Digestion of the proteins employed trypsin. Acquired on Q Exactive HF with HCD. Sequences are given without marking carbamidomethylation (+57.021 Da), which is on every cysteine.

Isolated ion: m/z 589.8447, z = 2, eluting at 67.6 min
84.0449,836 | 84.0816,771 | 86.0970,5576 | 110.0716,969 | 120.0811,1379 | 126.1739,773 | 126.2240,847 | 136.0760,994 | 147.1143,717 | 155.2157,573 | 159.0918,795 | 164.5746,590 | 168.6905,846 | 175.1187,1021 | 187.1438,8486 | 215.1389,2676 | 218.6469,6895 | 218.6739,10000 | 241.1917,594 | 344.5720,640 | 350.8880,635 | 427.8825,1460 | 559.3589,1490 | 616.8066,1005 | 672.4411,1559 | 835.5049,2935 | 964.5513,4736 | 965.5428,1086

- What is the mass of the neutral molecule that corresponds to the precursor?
  1177.675 Da, where the mass equals 2 times (m/z − 1.00728).

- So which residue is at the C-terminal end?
  Arginine (R).

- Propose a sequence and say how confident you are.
  TLEYIASILR (very high, 99%)

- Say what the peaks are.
  84.0449 (E-H2O immonium) | 86.0970 (L/I immonium) | 136.0760 (Y immonium) | 175.1187 (y1+) | 187.1438 (a2+) | 215.1389 (b2+) | 559.3589 (y5+) | 672.4411 (y6+) | 835.5049 (y7+) | 964.5513 (y8+)

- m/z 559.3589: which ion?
  mz=559.3589; ion=y5+; description=the last 5 residues (ASILR), charge 1+